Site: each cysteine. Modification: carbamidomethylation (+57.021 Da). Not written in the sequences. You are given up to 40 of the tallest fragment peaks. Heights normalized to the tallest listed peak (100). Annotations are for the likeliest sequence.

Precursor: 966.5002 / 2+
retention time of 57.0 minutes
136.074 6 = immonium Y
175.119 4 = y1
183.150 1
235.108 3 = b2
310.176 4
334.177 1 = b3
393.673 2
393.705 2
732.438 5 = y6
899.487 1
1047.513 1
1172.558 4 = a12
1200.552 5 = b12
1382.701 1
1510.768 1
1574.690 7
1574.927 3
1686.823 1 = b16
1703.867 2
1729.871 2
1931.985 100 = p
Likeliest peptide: YAVVGGITSSNEPLYIAR and a sodium ion in place of a proton (+21.982 Da), position not fixed by the fragments [0.40]
Measured neutral mass: 1930.986 Da

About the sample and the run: Organism: Schistosoma mansoni. Experimental condition: material: esophageal fragment; time: adult, 45 days after mouse infection. The proteins were cleaved with trypsin.